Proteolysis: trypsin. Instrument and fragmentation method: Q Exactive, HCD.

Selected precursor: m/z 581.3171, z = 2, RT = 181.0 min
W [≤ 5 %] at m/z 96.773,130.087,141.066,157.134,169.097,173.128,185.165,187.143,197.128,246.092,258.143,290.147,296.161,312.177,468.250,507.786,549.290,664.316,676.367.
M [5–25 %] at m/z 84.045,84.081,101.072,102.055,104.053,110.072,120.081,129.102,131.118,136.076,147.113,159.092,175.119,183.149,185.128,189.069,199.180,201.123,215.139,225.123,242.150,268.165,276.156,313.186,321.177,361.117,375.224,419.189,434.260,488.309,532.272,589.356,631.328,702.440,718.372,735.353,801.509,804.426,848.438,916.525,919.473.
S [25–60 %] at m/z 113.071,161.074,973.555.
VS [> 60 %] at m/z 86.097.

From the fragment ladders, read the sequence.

The precursor's neutral mass is 1160.620 Da, given m/z 581.3171 and charge 2+.

y series, C-terminal residue first, counted from water plus a proton (19.018):
y1 147.113: +128.095 = K
y2 276.156: +129.043 = E
y3 375.224: +99.068 = V
y4 488.309: +113.085 = L/I
y5 589.356: +101.047 = T
y6 702.440: +113.084 = L/I
y7 801.509: +99.069 = V
y9 973.555: +172.046 = a gap, perhaps D + G
Taking the last y ion from MH+ leaves 188.07 = a gap, perhaps G + M, or S + T

Beginning at a proton (1.007), read the b ions from the N-terminus:
b2 189.069: +188.062 = a gap, perhaps G + M, or S + T
b3 246.092: +57.023 = G
b4 361.117: +115.025 = D

These steps get as far as (188.062 Da)GDVLTLVEK, leaving the gaps open. Each L may be isoleucine.

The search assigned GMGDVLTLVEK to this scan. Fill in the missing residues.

Gap 188.062 -> GM (188.062)
Peptide mass: 1160.611 Da (calculated).

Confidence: 0.99
Peaks accounted for:
- 84.045: immonium E-H2O
- 84.081: immonium K-NH3
- 86.097: immonium L/I
- 102.055: immonium E
- 104.053: immonium M
- 129.102: y1-H2O
- 130.087: y1-NH3
- 147.113: y1
- 161.074: a2
- 187.143: int. LT-CO
- 189.069: b2
- 197.128: int. LT-H2O
- 215.139: int. LT
- 246.092: b3
- 258.143: y2-H2O
- 276.156: y2
- 361.117: b4
- 375.224: y3
- 488.309: y4
- 589.356: y5
- 702.440: y6
- 801.509: y7
- 973.555: y9